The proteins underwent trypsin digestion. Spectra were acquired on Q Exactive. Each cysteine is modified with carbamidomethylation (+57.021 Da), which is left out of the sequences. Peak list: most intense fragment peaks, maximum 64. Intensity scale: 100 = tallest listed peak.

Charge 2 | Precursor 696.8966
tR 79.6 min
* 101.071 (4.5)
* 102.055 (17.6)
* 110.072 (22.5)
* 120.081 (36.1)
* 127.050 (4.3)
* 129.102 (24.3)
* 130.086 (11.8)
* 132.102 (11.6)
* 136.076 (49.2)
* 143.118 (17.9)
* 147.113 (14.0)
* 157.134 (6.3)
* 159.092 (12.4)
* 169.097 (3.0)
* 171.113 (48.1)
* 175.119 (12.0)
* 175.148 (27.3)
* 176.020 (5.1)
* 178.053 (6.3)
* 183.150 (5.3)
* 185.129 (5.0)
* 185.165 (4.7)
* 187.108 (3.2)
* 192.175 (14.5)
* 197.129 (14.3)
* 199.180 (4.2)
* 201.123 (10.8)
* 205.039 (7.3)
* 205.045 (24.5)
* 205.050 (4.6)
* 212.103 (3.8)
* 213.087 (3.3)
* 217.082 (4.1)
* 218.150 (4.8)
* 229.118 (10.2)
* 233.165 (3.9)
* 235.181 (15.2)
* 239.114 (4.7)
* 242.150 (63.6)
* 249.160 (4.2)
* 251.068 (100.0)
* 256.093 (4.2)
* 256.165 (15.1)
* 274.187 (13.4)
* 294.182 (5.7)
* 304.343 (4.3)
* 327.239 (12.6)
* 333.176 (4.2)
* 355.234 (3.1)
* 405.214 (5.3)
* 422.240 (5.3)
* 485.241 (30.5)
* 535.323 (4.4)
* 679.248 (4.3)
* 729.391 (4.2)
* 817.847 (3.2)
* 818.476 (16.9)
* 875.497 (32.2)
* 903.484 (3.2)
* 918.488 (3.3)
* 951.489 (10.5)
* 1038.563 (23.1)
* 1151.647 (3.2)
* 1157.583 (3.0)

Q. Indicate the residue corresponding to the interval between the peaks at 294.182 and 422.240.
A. The gap amounts to 128.058; the matching residue is glutamine (Q) at residue mass 128.059.

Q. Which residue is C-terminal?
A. The residue is lysine (K).

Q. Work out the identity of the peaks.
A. y1 (147.113) | y2 (294.182) | y3 (422.240) | y4 (535.323) | y7 (818.476) | y8 (875.497) | y9 (1038.563) | y10 (1151.647) | b2 (171.113) | b3 (242.150) | b4 (355.234) | y1-H2O (129.102) | y1-NH3 (130.086) | y3-NH3 (405.214) | a2 (143.118) | a4 (327.239) | internal-AAL (256.165) | imm Q (101.071) | imm F (120.081) | imm Y (136.076)

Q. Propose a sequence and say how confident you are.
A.
1. VAALYGPSVLQFK [99%]

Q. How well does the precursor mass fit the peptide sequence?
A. The mass error is -1.9 ppm, as the calculated m/z is 696.8979.

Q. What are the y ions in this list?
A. y1, y2, y3, y4, y7, y8, y9 and y10.

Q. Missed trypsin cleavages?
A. It has none.